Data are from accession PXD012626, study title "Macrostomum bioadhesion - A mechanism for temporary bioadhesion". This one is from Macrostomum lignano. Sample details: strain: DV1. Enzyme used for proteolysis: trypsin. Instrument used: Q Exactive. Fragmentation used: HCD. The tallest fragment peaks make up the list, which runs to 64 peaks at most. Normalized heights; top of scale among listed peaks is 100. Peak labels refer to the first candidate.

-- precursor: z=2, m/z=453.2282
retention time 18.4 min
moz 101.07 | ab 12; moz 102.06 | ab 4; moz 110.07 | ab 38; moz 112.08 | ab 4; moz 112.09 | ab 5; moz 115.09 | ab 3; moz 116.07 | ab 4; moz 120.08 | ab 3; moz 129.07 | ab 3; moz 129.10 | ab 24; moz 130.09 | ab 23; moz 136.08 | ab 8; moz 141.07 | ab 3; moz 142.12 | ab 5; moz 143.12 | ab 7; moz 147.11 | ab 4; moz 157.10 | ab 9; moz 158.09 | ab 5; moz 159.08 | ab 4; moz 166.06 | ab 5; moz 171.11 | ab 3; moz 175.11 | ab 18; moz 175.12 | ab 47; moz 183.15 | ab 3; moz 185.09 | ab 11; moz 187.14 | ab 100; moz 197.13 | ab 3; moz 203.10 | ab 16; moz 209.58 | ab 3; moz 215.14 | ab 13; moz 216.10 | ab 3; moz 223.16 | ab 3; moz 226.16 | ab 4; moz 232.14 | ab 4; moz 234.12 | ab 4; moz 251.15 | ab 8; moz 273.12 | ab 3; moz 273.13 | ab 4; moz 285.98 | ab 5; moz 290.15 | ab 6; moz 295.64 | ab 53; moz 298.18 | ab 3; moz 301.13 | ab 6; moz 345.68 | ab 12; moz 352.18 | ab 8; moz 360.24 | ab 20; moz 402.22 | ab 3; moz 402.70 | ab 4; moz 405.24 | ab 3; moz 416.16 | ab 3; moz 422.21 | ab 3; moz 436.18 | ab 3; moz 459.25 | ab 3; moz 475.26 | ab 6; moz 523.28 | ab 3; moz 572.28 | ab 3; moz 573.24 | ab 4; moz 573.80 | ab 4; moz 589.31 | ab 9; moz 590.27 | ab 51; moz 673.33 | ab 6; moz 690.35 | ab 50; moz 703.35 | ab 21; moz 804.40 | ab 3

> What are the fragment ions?
| m/z | ion |
|---|---|
| 175.12 | y1 |
| 290.15 | y2 |
| 590.27 | y4 |
| 295.64 | y4(2+) |
| 703.35 | y5 |
| 352.18 | y5(2+) |
| 804.40 | y6 |
| 402.70 | y6(2+) |
| 203.10 | b2 |
| 158.09 | y1-17 |
| 273.12 | y2-17 |
| 436.18 | y3-17 |
| 573.24 | y4-17 |
| 185.09 | b2-18 |
| 298.18 | b3-18 |
| 175.11 | a2 |
| 187.14 | int TI-28 |
| 197.13 | int TI-18 |
| 215.14 | int TI |
| 223.16 | int IH-28 |
| 251.15 | int IH |
| 273.13 | int HY-28 |
| 301.13 | int HY |
| 416.16 | int HYD |
| 110.07 | Imm-H |
| 112.09 | Imm-R-17 |
| 136.08 | Imm-Y |

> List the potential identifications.
TTIHYDR (strong, 95%)

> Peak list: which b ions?
b2.

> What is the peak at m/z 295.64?
Ion y4(2+) is the peak at m/z 295.64: the last 4 residues (HYDR), charge 2+.

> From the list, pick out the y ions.
y1, y2, y4, y5 and y6.